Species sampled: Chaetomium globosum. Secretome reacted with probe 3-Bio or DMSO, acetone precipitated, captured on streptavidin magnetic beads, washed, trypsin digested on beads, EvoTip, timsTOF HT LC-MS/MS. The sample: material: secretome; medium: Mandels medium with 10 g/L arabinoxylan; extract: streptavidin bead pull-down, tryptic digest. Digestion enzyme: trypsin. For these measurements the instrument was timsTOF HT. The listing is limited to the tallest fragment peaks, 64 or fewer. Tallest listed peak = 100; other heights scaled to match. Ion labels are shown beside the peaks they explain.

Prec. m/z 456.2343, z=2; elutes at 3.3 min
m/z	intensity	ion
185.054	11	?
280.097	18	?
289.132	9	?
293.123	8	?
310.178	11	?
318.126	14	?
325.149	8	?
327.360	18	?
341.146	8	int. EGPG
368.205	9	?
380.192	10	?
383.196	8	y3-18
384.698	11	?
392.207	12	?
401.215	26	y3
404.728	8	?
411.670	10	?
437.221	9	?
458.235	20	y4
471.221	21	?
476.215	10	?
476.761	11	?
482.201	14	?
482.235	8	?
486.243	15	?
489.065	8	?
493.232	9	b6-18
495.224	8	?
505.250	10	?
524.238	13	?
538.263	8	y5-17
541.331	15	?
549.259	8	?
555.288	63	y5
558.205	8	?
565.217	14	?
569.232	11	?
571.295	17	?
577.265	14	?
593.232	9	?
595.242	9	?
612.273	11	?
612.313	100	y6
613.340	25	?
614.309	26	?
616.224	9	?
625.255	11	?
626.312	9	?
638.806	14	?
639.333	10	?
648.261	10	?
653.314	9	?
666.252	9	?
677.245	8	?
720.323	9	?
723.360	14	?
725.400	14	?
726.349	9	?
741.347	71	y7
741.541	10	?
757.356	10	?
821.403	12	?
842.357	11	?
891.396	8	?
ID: GLEGPGPER
Conf.: 99%
Close rivals: none
Modified residues: none; Calculated mass: 910.4508 Da; Error: +3.5 ppm; Bonds covered: 5 of 8; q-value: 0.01; Neutral mass: 910.454 Da; Stretches of unproven order: G1-L2, P7-R9